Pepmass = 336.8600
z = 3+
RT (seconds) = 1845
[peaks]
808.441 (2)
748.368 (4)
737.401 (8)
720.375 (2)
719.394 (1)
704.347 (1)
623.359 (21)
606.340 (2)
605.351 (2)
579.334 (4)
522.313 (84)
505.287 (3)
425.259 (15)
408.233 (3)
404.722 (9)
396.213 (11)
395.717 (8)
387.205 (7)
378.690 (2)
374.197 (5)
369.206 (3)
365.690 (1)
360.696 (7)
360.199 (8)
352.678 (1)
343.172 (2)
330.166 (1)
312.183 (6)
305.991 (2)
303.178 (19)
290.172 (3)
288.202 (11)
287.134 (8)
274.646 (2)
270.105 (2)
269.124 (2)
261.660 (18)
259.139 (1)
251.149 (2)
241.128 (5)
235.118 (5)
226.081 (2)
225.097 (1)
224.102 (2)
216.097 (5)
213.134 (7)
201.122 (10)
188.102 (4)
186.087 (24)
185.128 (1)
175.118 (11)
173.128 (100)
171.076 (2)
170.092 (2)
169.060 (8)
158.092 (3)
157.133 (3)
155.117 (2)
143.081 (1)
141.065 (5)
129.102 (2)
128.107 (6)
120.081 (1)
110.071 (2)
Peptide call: SLANTPHLR
Posterior probability: 0.90
Lower-ranked matches: none in contention
Mods: none
Intensity explained: 83%
Bond coverage: 7 of 8
Protein: Decorin (DCN, P07585)
Location: 264-272
Organism: Homo sapiens
Neutral mass: 1007.558 Da
Order not fixed by the main ion series: S1-L2
What each peak is: a2 at 173.13; y4 at 522.31; internal AN at 186.09; y5 at 623.36; y5-H2O++ at 303.18; y4++ at 261.66; y3 at 425.26; y2 at 288.20; y7-NH3++ at 396.21; y1 at 175.12; b2 at 201.12; y7++ at 404.72; y6-H2O++ at 360.20; y6 at 737.40; y7-H2O++ at 395.72; internal ANT at 287.13; y3++ at 213.13; y5++ at 312.18; internal PH at 235.12; internal NT at 216.10; internal NT-CO at 188.10; y4-NH3 at 505.29; internal LA-CO at 157.13; y6++ at 369.21; y1-NH3 at 158.09; y3-NH3 at 408.23; imm(H) at 110.07; y7 at 808.44; internal ANT-H2O at 269.12; y5-H2O at 605.35; y6-NH3 at 720.38; internal HL at 251.15; internal LA at 185.13; y6-H2O at 719.39

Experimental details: Sample organism: Homo sapiens. Frag. method: HCD.